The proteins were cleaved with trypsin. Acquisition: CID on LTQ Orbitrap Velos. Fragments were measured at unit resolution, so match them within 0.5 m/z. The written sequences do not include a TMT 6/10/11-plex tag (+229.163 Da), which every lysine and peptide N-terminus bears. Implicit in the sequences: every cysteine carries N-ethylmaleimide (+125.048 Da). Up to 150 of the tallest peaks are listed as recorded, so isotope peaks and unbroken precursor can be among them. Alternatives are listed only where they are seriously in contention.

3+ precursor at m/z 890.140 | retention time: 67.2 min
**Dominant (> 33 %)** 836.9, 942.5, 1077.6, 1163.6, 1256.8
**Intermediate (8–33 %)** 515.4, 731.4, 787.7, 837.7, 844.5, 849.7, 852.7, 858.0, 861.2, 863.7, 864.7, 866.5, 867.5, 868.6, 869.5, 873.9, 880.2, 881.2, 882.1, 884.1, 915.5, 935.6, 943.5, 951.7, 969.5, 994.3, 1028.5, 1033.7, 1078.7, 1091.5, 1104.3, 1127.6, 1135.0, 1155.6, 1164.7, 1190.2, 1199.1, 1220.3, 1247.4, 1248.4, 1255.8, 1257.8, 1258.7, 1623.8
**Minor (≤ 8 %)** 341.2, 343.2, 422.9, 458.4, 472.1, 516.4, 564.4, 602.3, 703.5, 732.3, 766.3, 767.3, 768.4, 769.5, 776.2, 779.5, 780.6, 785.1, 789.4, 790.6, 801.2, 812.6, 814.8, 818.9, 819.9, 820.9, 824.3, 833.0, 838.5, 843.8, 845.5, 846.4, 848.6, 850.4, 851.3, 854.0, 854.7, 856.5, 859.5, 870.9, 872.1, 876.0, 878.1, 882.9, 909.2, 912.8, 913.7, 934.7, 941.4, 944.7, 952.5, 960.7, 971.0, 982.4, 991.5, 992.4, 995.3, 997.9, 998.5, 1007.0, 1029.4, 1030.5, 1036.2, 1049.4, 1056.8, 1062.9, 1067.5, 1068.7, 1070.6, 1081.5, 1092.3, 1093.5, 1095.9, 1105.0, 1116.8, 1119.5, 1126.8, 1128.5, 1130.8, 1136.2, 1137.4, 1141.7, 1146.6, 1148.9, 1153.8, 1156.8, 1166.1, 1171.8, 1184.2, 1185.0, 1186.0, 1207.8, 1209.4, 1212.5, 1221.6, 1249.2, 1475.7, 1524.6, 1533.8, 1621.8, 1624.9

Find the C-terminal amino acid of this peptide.
R, that is, arginine.

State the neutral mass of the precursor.
From (m/z − 1.00728) × 3 we get 2667.398 Da.

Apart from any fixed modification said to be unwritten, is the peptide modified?
Modifications to report: none.

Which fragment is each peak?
[(341.2, "y3-H2O"), (343.2, "b1"), (515.4, "b3"), (516.4, "b3 13C"), (602.3, "b4"), (731.4, "b5"), (732.3, "b5 13C"), (820.9, "y14++"), (844.5, "b6"), (884.1, "prec-H2O+++"), (915.5, "b7"), (942.5, "y9"), (943.5, "y9 13C"), (969.5, "y17++"), (991.5, "b16++"), (1028.5, "b8"), (1029.4, "b8 13C"), (1077.6, "y19++"), (1081.5, "y10-NH3"), (1091.5, "b18++"), (1127.6, "b9"), (1128.5, "b9 13C"), (1135.0, "y20++"), (1155.6, "b19++"), (1163.6, "y21++"), (1190.2, "b20-H2O++"), (1199.1, "b20++"), (1623.8, "y14-NH3"), (1624.9, "y14-NH3 13C")]

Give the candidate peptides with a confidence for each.
LGDSELALVCSQRPASLSQSPR, probability 0.99

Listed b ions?
b1, b3, b4, b5, b6, b7, b8, b9, b16, b18, b19 and b20.

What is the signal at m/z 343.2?
The peak at m/z 343.2 comes from b1, that is, the first residue (L), charge 1+.